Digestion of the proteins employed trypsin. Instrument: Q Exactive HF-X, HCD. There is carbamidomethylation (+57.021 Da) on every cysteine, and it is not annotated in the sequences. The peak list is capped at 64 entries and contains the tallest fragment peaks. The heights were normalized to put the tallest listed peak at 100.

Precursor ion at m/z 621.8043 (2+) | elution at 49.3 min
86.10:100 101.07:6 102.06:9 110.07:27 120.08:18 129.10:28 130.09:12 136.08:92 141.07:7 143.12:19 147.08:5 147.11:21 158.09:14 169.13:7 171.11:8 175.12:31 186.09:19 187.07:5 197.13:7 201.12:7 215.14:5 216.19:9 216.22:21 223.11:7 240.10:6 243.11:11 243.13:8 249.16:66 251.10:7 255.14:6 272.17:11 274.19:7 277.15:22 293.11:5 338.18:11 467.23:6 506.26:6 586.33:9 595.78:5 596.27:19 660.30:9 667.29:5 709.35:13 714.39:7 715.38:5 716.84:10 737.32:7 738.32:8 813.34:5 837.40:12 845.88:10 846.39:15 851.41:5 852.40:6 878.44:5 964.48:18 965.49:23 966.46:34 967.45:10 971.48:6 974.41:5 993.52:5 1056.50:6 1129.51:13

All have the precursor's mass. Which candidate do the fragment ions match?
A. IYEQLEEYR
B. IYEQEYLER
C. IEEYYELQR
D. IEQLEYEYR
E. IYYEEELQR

A, IYEQLEEYR. Ion matches (b and y): 9 for A, 6 for B, 3 for C, 5 for D and 4 for E.

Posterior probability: 0.99
Explained peaks: [(86.10, "imm L/I"), (101.07, "imm Q"), (102.06, "imm E"), (136.08, "imm Y"), (158.09, "y1-NH3"), (175.12, "y1"), (215.14, "int(LE-CO)"), (243.13, "int(LE)"), (249.16, "a2"), (277.15, "b2"), (293.11, "int(YE)"), (338.18, "y2"), (467.23, "y3"), (596.27, "y4"), (709.35, "y5"), (837.40, "y6"), (966.46, "y7"), (1129.51, "y8")]